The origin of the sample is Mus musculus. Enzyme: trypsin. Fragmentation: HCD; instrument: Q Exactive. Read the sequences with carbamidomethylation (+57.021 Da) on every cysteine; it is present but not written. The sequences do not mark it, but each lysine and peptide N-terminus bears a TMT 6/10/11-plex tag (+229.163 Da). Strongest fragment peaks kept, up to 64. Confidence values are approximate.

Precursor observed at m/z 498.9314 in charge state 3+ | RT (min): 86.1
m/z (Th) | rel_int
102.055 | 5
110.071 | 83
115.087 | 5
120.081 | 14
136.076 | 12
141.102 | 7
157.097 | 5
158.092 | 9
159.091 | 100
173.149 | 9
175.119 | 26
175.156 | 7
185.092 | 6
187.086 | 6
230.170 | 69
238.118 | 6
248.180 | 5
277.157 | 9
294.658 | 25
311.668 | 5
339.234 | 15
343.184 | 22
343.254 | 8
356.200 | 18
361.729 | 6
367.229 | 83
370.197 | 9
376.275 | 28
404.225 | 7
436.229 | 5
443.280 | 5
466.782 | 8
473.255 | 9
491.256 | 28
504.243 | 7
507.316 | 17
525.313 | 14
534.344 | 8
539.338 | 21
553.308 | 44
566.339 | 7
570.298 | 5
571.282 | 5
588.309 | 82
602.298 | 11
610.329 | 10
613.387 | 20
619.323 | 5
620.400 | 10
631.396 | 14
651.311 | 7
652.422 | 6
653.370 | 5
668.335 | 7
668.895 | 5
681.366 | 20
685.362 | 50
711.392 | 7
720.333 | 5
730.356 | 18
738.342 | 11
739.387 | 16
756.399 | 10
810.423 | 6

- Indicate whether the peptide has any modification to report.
  No.

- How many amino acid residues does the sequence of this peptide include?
  Length: 11 residues.

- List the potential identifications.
  HWWAPPSASAR [0.99]

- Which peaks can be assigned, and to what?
  159.091 [imm(W)] | 367.229 [b(1)] | 110.071 [imm(H)] | 588.309 [y(6)] | 230.170 [tag ion] | 685.362 [y(7)] | 553.308 [b(2)] | 491.256 [y(5)] | 175.119 [y(1)] | 294.658 [y(6) 2+] | 343.184 [y(7) 2+] | 739.387 [b(3)] | 339.234 [a(1)] | 525.313 [a(2)] | 756.399 [y(8)] | 158.092 [y(1)-NH3] | 277.157 [b(2) 2+] | 370.197 [b(3) 2+] | 711.392 [a(3)] | 404.225 [y(4)] | 668.335 [y(7)-NH3] | 810.423 [b(4)] | 185.092 [internal PS] | 157.097 [internal PS-CO] | 570.298 [y(6)-H2O] | 571.282 [y(6)-NH3]

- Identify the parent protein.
  LEM domain-containing protein 2 (Lemd2, Q6DVA0), residues 169 to 179.